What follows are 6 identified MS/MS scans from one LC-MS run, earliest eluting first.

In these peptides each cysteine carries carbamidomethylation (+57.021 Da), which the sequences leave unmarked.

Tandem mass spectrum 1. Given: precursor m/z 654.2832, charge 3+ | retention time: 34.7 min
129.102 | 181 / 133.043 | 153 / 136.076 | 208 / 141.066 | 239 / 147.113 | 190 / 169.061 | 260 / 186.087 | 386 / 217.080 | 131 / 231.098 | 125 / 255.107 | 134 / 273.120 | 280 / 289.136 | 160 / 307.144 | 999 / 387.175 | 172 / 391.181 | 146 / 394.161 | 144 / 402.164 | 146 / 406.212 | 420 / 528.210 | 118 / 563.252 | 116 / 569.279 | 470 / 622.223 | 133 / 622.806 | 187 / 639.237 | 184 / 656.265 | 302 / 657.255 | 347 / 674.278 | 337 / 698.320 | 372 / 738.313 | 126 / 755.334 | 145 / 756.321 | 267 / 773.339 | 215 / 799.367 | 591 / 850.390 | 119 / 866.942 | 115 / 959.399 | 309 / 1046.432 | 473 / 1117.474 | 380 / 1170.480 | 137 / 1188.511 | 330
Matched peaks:
ion	m/z
y(1)-H2O	129.102
C(cam) immonium	133.043
Y immonium	136.076
y(1)	147.113
b(2)-NH3	169.061
b(2)	186.087
internal SE	217.080
internal TE	231.098
b(3)-H2O	255.107
b(3)	273.120
y(2)-H2O	289.136
y(2)	307.144
y(6)-H2O(2+)	391.181
internal TEY	394.161
b(4)	402.164
y(3)	406.212
b(6)-H2O	528.210
y(4)	569.279
b(7)-H2O	656.265
b(7)-NH3	657.255
b(7)	674.278
y(5)	698.320
b(8)-H2O	755.334
b(8)-NH3	756.321
b(8)	773.339
y(6)	799.367
y(7)	959.399
y(8)	1046.432
y(9)	1117.474
y(10)	1188.511
Suggested sequence: ANSEGSQVAASCTEYVCK - confident, 99%
Bond coverage: 14 of 17 | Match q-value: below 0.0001 | Source protein: Myosin F (TGME49_278870, A0A125YRU2) | Position in protein: 418-435

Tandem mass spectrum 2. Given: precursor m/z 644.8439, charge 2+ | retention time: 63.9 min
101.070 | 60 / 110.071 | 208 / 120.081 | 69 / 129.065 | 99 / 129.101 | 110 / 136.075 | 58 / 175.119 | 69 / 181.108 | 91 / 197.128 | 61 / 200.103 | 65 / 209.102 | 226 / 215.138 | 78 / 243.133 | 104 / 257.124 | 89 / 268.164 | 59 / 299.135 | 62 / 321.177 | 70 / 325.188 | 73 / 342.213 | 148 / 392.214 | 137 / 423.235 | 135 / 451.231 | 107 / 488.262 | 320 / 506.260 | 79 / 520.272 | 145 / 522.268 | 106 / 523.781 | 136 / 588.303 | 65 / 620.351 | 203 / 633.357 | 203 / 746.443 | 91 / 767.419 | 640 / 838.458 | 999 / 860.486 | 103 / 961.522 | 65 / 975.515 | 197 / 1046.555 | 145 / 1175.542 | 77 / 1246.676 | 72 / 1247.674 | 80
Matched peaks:
ion	m/z
H immonium	110.071
F immonium	120.081
y(1)	175.119
internal AH-CO	181.108
internal AH	209.102
a(2)	215.138
b(2)	243.133
a(4)	423.235
b(4)	451.231
y(8)(2+)	488.262
b(5)	522.268
y(9)(2+)	523.781
y(10)(2+)	588.303
y(5)	620.351
y(6)	767.419
y(7)	838.458
y(8)	975.515
y(9)	1046.555
Suggested sequence: LEAHAFALNFR - confident, 99%
Bond coverage: 7 of 10 | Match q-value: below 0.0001 | Source protein: Formin FRM1 (FRM1, S8F5G6) | Position in protein: 4750-4760

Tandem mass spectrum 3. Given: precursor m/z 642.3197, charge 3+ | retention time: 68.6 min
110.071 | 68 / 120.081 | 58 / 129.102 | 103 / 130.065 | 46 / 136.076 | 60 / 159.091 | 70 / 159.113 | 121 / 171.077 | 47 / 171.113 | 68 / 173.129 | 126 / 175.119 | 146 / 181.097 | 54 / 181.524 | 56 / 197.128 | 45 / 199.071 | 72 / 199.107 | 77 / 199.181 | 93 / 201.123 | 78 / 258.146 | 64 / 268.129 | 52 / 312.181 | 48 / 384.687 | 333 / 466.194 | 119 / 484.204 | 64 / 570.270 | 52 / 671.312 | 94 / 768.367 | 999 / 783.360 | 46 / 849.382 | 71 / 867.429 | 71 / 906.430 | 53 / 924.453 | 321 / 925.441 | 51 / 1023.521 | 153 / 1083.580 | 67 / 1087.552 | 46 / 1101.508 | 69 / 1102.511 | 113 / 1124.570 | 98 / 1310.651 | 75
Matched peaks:
ion	m/z
H immonium	110.071
W immonium	159.091
internal PT-CO	171.113
internal TV-CO	173.129
y(1)	175.119
internal PT-H2O	181.097
internal VP	197.128
b(2)-H2O	199.071
internal PT	199.107
internal TV	201.123
internal TVG	258.146
y(2)	312.181
y(6)(2+)	384.687
b(5)-H2O	484.204
y(4)	570.270
y(5)	671.312
y(6)	768.367
b(7)-H2O	783.360
y(7)	867.429
y(8)-H2O	906.430
y(8)	924.453
y(9)	1023.521
y(10)	1124.570
y(11)	1310.651
Suggested sequence: ESSPTIWTVGVPTEEHR - confident, 99%
Bond coverage: 10 of 16 | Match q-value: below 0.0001 | Source protein: Uncharacterized protein (TGME49_292950, A0A125YMU5) | Position in protein: 732-748

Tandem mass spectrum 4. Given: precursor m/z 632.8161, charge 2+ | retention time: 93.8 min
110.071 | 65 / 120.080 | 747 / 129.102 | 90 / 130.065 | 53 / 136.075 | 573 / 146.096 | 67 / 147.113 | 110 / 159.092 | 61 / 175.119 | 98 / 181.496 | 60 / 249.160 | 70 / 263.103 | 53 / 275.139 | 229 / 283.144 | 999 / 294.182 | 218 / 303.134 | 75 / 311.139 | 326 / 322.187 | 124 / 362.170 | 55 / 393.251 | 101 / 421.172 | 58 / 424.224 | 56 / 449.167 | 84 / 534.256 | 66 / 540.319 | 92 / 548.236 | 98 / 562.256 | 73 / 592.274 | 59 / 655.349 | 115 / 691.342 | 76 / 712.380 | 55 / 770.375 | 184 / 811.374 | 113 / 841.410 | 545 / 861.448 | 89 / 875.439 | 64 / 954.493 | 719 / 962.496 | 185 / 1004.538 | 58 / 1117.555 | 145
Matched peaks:
ion	m/z
F immonium	120.080
y(1)-H2O	129.102
Y immonium	136.075
y(1)	147.113
internal DF	263.103
a(2)	283.144
y(2)	294.182
b(2)	311.139
internal DFV	362.170
y(3)	393.251
b(3)	424.224
internal ADDF	449.167
y(4)	540.319
b(5)-H2O	592.274
y(5)	655.349
y(6)	770.375
y(7)	841.410
y(8)	954.493
y(9)	1117.555
Suggested sequence: FYLADDFVFK - confident, 99%
Bond coverage: 9 of 9 | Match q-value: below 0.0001 | Source protein: EF hand domain-containing protein (TGME49_216620, A0A125YJZ8) | Position in protein: 431-440

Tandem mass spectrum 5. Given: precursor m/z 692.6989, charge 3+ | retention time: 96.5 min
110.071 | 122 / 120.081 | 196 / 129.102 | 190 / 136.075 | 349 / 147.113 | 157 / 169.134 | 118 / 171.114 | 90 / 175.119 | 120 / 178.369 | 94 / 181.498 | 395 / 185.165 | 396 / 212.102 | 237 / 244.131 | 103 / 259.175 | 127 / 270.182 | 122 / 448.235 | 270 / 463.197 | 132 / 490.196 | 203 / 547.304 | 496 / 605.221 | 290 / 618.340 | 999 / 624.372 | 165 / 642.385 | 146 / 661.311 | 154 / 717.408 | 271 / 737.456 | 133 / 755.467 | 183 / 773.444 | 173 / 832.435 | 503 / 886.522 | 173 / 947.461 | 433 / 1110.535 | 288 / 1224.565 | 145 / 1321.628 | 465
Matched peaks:
ion	m/z
Y immonium	136.075
internal GL	171.114
y(1)	175.119
a(2)	185.165
internal PN	212.102
b(3)	270.182
y(3)	448.235
internal PNYD	490.196
y(4)	547.304
internal PNYDD	605.221
y(5)	618.340
b(7)-H2O	624.372
b(7)	642.385
y(11)(2+)	661.311
y(6)	717.408
b(8)-H2O	737.456
b(8)	755.467
y(7)	832.435
y(8)	947.461
y(9)	1110.535
y(10)	1224.565
y(11)	1321.628
Suggested sequence: LVGLSATLPNYDDVAVCLR - confident, 98%
Bond coverage: 12 of 18 | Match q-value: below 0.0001 | Source protein: Activating signal cointegrator 1 complex subunit 3 family 1 ASCC3L1, putative (TGME49_223390, S8G5E6) | Position in protein: 702-720

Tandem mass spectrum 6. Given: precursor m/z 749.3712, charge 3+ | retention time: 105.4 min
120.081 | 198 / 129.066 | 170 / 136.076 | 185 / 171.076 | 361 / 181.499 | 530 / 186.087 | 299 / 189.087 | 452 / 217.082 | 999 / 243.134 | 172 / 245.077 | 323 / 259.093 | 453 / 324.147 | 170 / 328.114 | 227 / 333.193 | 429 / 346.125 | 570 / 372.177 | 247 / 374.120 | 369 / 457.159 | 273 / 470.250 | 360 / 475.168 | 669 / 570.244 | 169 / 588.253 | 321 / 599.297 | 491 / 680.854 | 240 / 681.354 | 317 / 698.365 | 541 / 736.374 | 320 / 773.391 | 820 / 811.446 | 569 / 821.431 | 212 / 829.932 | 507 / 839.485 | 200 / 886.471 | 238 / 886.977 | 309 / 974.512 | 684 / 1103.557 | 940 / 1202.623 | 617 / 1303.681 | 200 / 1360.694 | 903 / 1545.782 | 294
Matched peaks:
ion	m/z
Y immonium	136.076
internal GQ	186.087
a(2)	189.087
b(2)	217.082
internal EL	243.134
internal DE	245.077
internal EE	259.093
internal HW	324.147
b(3)-H2O	328.114
y(2)	333.193
b(3)	346.125
internal EEL	372.177
internal DEE	374.120
b(4)-H2O	457.159
y(3)	470.250
b(4)	475.168
b(5)-H2O	570.244
b(5)	588.253
y(4)	599.297
y(11)(2+)	680.854
y(11)(2+) iso1	681.354
y(5)	698.365
y(12)-NH3(2+)	736.374
y(13)(2+)	773.391
y(6)	811.446
y(14)(2+)	829.932
y(15)(2+)	886.471
y(15)(2+) iso1	886.977
y(7)	974.512
y(8)	1103.557
y(9)	1202.623
y(10)	1303.681
y(11)	1360.694
y(13)	1545.782
Suggested sequence: TDEELLGQGTVEYLVEHWK - confident, 99%
Bond coverage: 15 of 18 | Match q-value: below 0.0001 | Source protein: Phospholipase, patatin family protein (TGME49_212130, S8EWW8) | Position in protein: 675-693

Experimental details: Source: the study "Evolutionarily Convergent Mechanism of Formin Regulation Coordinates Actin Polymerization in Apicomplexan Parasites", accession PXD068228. Sample species: Toxoplasma gondii ME49. The study asks how formin 1 (FRM1) in Toxoplasma gondii is positioned at the parasite apex and regulated during the switch from intracellular replication to motility. Proteins bound to beads, likely co-purifying with FRM1, were identified by mass spectrometry; this revealed a complex with a protein methyltransferase. Experimental condition: strain: ME49; extract: in-gel tryptic digest. Proteolytic enzyme: trypsin. The experiment used Orbitrap Eclipse as its mass spectrometer.